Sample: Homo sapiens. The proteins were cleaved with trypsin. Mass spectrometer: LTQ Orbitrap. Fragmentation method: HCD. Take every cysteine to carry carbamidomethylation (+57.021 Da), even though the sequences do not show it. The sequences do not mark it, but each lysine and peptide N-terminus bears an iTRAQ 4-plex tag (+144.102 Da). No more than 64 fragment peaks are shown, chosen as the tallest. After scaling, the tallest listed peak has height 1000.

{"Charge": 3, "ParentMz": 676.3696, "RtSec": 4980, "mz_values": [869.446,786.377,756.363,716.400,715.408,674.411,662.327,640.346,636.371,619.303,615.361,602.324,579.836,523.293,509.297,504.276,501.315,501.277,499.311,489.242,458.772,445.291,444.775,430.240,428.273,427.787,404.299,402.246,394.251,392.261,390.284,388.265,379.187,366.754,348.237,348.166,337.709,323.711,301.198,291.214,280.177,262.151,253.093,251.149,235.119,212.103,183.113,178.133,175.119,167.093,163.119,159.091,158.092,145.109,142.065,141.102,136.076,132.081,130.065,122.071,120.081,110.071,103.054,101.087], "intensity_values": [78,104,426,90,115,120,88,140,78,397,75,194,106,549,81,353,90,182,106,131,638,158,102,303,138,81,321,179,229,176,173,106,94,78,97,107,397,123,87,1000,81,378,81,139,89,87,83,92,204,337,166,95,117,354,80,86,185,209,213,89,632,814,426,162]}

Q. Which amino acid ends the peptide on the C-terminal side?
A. Arginine, symbol R.

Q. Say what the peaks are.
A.
175.12: y1 +R
262.15: y2 +S
504.28: y4 +LE
619.30: y5 +D
756.36: y6 +H
869.45: y7 +L
674.41: b3 +KQE
337.71: b3^2
394.25: b4^2 +L
458.77: b5^2 +E
523.29: b6^2 +E
579.84: b7^2 +I
636.37: b8^2 +L
158.09: y1-17
110.07: H immonium
145.11: intact tag

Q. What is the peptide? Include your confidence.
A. KQELEEILHDLESR (high, 99%)

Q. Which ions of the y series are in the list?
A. y1, y2, y4, y5, y6 and y7.